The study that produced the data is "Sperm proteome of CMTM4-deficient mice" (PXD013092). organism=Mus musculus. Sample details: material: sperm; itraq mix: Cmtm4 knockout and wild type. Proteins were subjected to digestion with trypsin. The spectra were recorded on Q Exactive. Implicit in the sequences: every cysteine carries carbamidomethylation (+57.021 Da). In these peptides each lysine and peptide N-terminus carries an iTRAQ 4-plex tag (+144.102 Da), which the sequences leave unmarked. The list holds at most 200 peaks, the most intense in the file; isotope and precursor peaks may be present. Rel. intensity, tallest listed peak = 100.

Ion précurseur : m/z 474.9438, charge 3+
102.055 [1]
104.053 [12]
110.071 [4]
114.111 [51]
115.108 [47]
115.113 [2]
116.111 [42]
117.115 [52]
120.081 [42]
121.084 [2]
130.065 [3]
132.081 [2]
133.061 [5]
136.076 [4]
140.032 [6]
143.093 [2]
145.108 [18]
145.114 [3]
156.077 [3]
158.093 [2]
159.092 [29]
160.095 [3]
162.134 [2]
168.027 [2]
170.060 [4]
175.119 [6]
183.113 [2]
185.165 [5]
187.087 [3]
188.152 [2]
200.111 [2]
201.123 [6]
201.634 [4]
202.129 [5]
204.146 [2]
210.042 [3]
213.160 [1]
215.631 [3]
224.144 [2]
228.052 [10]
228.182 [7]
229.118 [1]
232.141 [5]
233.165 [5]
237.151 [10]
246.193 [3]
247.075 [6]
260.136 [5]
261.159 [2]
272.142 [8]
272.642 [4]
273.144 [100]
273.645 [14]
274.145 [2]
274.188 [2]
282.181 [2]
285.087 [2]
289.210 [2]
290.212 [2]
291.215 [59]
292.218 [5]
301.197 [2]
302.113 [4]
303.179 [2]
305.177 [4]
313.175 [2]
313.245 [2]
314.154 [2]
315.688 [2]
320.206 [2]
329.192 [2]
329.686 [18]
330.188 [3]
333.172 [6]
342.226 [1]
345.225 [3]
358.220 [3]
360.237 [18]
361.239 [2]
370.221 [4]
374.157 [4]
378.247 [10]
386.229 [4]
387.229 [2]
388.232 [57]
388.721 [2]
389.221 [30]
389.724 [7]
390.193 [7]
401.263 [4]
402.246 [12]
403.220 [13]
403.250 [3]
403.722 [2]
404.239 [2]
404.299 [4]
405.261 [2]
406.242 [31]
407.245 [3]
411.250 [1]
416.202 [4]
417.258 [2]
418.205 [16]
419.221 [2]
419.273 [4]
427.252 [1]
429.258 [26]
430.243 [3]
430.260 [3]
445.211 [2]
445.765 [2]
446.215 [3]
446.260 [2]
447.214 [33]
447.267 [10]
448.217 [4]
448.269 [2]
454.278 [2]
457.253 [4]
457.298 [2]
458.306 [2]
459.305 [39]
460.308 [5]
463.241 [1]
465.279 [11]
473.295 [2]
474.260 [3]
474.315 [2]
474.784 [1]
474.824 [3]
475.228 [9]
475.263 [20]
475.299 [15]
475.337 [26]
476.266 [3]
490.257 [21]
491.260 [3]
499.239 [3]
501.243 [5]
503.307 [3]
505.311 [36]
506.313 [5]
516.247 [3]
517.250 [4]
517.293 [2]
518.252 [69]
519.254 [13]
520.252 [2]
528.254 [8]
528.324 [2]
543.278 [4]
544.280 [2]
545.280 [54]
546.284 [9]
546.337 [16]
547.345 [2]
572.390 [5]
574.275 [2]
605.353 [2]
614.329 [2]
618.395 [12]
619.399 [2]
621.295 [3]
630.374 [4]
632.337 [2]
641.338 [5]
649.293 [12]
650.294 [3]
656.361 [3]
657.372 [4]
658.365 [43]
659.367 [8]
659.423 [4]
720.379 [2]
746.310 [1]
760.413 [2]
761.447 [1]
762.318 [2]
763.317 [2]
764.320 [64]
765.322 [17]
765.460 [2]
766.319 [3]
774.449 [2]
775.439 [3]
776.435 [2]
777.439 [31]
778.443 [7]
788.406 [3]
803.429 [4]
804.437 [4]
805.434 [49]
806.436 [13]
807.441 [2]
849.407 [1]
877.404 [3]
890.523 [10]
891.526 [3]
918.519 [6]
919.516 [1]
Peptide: REDLFIVS[+27.9949]K, fairly confident, 90%
Chemical formula: C59[13C]6H107N15[15N]2O18
Ions assigned: {"291.215": "y1", "406.242": "y2", "505.311": "y3", "618.395": "y4", "765.460": "y5", "215.631": "b2++", "545.280": "b3", "273.144": "b3++", "658.365": "b4", "329.686": "b4++", "805.434": "b5", "403.220": "b5++", "918.519": "b6", "274.188": "y1-NH3", "388.232": "y2-H2O", "528.254": "b3-NH3", "641.338": "b4-NH3", "788.406": "b5-NH3", "630.374": "a4", "777.439": "a5", "890.523": "a6", "185.165": "internal-IV-CO", "201.123": "internal-DL-CO", "213.160": "internal-IV", "229.118": "internal-DL", "233.165": "internal-LF-CO", "261.159": "internal-LF", "102.055": "immonium E", "120.081": "immonium F", "145.108": "cleaved tag", "114.111": "reporter ion", "115.108": "reporter ion", "115.113": "reporter ion", "116.111": "reporter ion", "117.115": "reporter ion", "121.084": "immonium F 13C", "273.645": "b3++ 13C", "274.145": "b3++ 13C2", "292.218": "y1 13C", "330.188": "b4++ 13C", "403.722": "b5++ 13C", "407.245": "y2 13C", "506.313": "y3 13C", "546.284": "b3 13C", "619.399": "y4 13C", "659.367": "b4 13C", "778.443": "a5 13C", "806.436": "b5 13C", "807.441": "b5 13C2", "891.526": "a6 13C", "919.516": "b6 13C"}